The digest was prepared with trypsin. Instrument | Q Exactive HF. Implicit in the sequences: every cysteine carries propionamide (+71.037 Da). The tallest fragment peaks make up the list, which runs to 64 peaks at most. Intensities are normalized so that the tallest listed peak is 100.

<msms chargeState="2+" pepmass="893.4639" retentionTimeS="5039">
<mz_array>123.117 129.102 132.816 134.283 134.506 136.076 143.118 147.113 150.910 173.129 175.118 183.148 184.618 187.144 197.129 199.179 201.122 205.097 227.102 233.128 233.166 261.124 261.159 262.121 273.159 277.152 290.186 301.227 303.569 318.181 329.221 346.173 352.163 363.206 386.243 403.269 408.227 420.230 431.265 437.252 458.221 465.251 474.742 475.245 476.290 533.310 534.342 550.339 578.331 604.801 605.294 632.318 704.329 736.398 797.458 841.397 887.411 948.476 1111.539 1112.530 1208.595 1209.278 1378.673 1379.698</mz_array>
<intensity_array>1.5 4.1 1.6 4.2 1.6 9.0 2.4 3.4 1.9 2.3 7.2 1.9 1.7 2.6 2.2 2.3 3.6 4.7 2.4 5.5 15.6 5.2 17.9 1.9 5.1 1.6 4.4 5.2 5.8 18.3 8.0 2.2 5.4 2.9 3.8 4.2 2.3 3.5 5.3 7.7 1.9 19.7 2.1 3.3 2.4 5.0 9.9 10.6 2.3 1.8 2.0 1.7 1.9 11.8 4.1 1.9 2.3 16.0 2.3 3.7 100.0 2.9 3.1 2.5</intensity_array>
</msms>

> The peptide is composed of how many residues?
15 residues in total.

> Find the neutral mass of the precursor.
It is 1784.913 Da, since (m/z − 1.00728) × 2 gives that value.

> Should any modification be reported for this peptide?
No, none to report.

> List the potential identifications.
{"FLFGIPYPDSDVLFR": "99%"}

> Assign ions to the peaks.
1208.595	y10
465.251	b4
318.181	internal LFG
261.159	b2
948.476	y8
233.166	a2
736.398	y6
550.339	a5
534.342	y4
136.076	imm. Y
437.252	a4
175.118	y1
233.128	internal PY-CO
431.265	internal LFGI
261.124	internal PY
205.097	internal FG
1111.539	y9
578.331	b5
408.227	b3
474.742	y8++
604.801	y10++

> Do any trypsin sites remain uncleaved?
No.

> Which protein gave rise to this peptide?
25/26-hydroxycholesterol 7alpha-hydroxylase (CYP7B1, E1BAX6), residues 491 to 505.

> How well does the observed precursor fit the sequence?
m/z (calc) = 893.4642; error = -0.3 ppm.

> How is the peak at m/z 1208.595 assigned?
The peak at m/z 1208.595 is the ion y10, which here means the last 10 residues (PYPDSDVLFR), charge 1+.